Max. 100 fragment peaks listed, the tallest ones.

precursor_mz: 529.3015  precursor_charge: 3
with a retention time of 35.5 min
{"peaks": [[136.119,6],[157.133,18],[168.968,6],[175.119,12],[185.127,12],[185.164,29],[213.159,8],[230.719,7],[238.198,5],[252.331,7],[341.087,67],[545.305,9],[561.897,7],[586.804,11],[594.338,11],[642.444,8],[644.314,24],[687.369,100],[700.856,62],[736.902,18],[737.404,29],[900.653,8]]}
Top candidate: IVGEVTAERLETLR (0.90)
PTMs: none | Elemental formula: C68H120N20O23 | Backbone bonds with an ion: 4 of 13 | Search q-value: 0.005 | Protein: GMP synthase [glutamine-hydrolyzing] (guaA, A0QSV0) | Protein positions: 406-419 | Taxon: Mycolicibacterium smegmatis | Residues whose order the peaks leave open: G3-E4, V5-L13
Assigned peaks: 687.37 (y12^2); 185.16 (a2); 737.40 (y13^2 iso1); 736.90 (y13^2); 175.12 (y1); 594.34 (y10^2); 213.16 (b2)

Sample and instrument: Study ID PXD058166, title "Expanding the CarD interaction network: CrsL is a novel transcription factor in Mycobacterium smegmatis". Organism(s): Mycolicibacterium smegmatis. Sample conditions: material: cells; genotype: wild type (untagged); time: stationary phase (24 h); medium: Middlebrook 7H9 with 0.2% glycerol and 0.05% Tween 80; extract: anti-FLAG immunoprecipitation eluate. Protease: trypsin. Note that the data were acquired on Orbitrap Fusion Lumos with HCD fragmentation.